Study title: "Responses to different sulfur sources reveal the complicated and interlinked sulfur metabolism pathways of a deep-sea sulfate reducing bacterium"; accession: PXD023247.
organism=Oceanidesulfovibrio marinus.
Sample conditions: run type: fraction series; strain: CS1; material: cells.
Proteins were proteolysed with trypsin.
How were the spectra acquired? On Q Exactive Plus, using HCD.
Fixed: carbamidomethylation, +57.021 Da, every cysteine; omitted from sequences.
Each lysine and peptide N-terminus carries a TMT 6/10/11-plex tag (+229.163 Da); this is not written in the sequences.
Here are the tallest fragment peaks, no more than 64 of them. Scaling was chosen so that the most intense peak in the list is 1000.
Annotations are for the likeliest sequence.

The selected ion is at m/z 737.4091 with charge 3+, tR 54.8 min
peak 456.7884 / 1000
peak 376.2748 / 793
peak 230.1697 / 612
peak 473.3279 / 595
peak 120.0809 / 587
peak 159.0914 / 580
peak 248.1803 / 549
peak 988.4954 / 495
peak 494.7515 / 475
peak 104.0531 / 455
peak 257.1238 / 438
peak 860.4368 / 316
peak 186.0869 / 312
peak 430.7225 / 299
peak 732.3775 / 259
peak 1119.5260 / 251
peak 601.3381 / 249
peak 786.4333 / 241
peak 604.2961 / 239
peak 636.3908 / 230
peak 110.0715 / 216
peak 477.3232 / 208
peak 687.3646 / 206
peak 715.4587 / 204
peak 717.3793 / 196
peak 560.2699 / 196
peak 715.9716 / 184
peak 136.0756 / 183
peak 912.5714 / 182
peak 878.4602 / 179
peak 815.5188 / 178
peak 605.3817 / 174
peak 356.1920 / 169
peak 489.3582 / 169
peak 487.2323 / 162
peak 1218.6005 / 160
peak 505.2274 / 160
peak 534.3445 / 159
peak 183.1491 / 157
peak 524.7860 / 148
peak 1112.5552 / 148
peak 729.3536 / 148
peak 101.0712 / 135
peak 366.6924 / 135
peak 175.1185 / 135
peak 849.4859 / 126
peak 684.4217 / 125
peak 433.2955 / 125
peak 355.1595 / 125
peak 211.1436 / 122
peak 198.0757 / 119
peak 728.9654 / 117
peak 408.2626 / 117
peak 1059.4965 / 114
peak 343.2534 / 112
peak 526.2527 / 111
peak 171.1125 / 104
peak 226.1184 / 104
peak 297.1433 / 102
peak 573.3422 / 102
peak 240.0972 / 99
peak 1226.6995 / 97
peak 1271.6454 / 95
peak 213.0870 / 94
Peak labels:
  159.0914 imm W
  230.1697 intact tag
  376.2748 y1
  408.2626 y6²⁺
  433.2955 y2
  456.7884 y7²⁺
  534.3445 y3
  605.3817 y4
  687.3646 b4
  786.4333 b5
  815.5188 y6
  912.5714 y7
  1112.5552 b9
Best match: WVGDVPDGGWPPLATGK
How sure: 99%
Mods: only the fixed ones
Cleavages seen: 9 of 16
From protein: Formate dehydrogenase-N subunit alpha (fdnG, A0ABX6NIA5)
Location: 793-809
Neutral mass: 2209.205 Da
Order taken from the database: W1-D4, P6-G9, P12-L13